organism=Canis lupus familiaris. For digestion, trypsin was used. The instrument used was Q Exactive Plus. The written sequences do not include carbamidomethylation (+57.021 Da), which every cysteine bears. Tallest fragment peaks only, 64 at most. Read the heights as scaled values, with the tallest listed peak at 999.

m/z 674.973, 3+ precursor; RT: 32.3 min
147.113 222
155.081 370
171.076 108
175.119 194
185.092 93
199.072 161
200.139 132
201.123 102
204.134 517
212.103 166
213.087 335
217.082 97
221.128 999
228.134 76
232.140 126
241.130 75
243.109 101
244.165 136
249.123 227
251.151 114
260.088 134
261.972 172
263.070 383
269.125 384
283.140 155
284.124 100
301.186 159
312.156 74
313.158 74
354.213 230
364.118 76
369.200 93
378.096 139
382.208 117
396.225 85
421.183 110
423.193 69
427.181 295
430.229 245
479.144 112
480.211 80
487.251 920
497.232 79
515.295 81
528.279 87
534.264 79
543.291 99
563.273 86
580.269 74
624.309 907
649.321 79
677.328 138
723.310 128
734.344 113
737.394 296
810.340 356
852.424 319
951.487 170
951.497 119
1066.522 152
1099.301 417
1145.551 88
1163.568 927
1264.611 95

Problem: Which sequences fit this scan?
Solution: GPNLDM(ox)DTPDVDIHGPEGK
Confidence: 0.99
Other contenders: none found

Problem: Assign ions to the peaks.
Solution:
y1 147.113
b2 155.081
internal PD-CO 185.092
internal DT-H2O 199.072
internal NL-CO 200.139
y2 204.134
internal PN 212.103
internal PD 213.087
internal DT 217.082
internal NL 228.134
a3 241.130
internal IH 251.151
internal DM(ox) 263.070
b3 269.125
internal GPE 284.124
internal PDV 312.156
a4 354.213
internal M(ox)DT 364.118
y7++ 369.200
internal DM(ox)D 378.096
b4 382.208
internal HGPE 421.183
internal PDVD 427.181
y4 430.229
internal DM(ox)DT 479.144
b5-NH3 480.211
y5 487.251
b5 497.232
b6-CH4SO 580.269
y6 624.309
internal PDVDIH 677.328
y7 737.394
y8 852.424
y9 951.487
y10 1066.522
y11-H2O 1145.551
y11 1163.568
y12 1264.611

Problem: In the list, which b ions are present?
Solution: b2, b3, b4 and b5.

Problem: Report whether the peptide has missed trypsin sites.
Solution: None.

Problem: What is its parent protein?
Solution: AHNAK nucleoprotein (AHNAK, A0A8C0MJ24), residues 4679 to 4697.

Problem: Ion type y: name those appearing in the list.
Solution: y1, y2, y4, y5, y6, y7, y8, y9, y10, y11 and y12.